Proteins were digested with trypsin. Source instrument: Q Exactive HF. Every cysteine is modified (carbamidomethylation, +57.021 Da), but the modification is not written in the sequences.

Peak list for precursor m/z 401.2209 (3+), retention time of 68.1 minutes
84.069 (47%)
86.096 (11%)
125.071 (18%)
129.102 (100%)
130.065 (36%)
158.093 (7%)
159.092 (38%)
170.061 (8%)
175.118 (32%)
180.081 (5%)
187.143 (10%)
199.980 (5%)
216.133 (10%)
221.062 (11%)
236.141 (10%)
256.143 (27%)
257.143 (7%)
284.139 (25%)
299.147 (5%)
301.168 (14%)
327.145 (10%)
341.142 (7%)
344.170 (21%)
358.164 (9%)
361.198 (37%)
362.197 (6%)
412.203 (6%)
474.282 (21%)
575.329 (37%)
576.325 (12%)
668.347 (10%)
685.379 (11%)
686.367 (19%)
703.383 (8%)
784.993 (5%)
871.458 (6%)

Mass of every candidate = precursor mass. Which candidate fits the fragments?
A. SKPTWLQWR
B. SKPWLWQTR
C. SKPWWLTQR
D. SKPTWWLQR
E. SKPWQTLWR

Select E (SKPWQTLWR). Matched b and y ion counts: 3 for A, 3 for B, 3 for C, 2 for D and 6 for E.

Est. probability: 99%
Assigned peaks: imm(L/I) = 86.096; y1-NH3 = 158.093; imm(W) = 159.092; y1 = 175.118; b2 = 216.133; y2-NH3 = 344.170; y2 = 361.198; y3 = 474.282; y4 = 575.329; y5-H2O = 685.379; y5-NH3 = 686.367; y5 = 703.383; y6-H2O = 871.458